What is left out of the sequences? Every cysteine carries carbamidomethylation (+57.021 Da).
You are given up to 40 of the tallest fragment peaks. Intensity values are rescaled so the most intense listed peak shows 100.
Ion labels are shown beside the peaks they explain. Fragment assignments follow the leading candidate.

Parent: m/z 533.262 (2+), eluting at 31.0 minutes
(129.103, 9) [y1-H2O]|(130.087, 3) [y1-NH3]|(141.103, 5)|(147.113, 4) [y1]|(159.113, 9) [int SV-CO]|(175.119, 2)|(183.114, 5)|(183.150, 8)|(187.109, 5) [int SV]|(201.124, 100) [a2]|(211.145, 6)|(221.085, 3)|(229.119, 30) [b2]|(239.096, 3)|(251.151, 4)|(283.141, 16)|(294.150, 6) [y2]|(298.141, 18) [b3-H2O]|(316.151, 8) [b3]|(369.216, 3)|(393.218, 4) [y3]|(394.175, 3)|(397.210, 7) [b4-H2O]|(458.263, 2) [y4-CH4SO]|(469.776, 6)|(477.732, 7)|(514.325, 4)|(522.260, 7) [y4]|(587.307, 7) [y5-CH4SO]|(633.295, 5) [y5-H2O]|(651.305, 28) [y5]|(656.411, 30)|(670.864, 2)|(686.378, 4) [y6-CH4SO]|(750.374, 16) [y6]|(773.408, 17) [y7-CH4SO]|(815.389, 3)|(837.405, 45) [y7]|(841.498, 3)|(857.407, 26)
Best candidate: DLSVEEVM(+15.99)K
How sure: very high, 99%
Molecular formula: C44H76N10O18S; Theoretical neutral mass: 1064.5060 Da; Intensity explained: 70%; Cleavages seen: 7 of 8; Source protein: Uncharacterized protein KIAA1143 (KIAA1143, Q96AT1)

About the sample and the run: The material is from Homo sapiens. The fragmentation method was HCD.